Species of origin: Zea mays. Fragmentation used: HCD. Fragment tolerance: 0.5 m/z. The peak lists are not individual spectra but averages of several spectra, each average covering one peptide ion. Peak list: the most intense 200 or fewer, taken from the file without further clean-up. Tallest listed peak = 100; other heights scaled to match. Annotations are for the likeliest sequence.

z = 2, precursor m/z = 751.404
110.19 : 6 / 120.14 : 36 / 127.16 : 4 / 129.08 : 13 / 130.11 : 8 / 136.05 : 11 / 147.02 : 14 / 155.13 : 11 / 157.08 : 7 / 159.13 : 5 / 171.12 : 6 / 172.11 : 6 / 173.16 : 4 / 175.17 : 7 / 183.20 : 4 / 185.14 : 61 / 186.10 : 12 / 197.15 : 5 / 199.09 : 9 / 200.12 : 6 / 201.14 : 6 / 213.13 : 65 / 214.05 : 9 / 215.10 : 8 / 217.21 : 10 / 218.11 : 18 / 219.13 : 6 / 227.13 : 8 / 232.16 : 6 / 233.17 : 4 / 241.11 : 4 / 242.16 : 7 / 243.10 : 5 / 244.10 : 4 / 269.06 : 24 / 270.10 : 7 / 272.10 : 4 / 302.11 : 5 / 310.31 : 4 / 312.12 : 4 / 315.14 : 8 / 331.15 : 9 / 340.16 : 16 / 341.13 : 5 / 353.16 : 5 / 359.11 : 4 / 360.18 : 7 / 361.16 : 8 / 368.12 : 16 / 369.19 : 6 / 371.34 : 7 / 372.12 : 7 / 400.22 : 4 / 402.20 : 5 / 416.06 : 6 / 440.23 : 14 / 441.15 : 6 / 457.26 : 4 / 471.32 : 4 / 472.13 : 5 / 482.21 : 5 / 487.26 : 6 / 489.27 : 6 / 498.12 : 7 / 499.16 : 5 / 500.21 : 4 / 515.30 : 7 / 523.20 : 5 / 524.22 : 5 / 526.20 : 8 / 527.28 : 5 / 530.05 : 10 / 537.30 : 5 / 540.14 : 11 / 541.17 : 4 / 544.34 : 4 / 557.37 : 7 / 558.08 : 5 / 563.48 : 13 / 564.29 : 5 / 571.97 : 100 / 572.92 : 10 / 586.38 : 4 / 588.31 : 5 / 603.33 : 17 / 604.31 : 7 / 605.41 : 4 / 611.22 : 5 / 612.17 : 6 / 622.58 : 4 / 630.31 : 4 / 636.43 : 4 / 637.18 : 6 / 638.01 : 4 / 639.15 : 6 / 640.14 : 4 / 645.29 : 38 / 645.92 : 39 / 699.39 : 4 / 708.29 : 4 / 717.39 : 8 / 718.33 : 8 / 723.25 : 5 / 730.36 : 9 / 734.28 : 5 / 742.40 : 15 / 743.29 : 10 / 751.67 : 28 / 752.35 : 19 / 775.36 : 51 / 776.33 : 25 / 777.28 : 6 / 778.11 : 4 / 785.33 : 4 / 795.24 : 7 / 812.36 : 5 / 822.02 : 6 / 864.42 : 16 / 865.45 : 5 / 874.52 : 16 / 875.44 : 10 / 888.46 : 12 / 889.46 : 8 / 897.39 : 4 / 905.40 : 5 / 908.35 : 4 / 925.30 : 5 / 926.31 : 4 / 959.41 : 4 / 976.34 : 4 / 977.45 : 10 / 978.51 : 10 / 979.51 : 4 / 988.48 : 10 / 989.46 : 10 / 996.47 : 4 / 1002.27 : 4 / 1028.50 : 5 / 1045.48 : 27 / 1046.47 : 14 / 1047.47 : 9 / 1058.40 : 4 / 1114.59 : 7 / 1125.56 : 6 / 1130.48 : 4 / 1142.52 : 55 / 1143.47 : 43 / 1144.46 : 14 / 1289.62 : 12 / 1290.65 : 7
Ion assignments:
m/z 147.02: y(1) +K
m/z 218.11: y(2) +A
m/z 331.15: y(3) +L
m/z 402.20: y(4) +A
m/z 489.27: y(5) +S
m/z 603.33: y(6) +N
m/z 718.33: y(7) +D
m/z 775.36: y(8) +G
m/z 874.52: y(9) +V
m/z 988.48: y(10) +N
m/z 1045.48: y(11) +G
m/z 1142.52: y(12) +P
m/z 571.97: y(12)^2
m/z 1289.62: y(13) +F
m/z 645.29: y(13)^2
m/z 213.13: b(2) +IV
m/z 360.18: b(3) +F
m/z 457.26: b(4) +P
m/z 129.08: y(1)-H2O
m/z 201.14: y(2)-NH3
m/z 1028.50: y(11)-NH3
m/z 1125.56: y(12)-NH3
m/z 440.23: b(4)-NH3
m/z 611.22: b(6)-NH3
m/z 996.47: b(10)-NH3
m/z 185.14: a(2)
m/z 742.40: prec-H2O^2
m/z 120.14: imm. F
m/z 604.31: y(6) 13C
m/z 776.33: y(8) 13C
m/z 875.44: y(9) 13C
m/z 1046.47: y(11) 13C
m/z 1143.47: y(12) 13C
m/z 1290.65: y(13) 13C
Possible identities:
  IVFPGNVGDNSALAK, 99%
Mods: none
Calculated mass: 1500.7936 Da
Explained intensity: 47%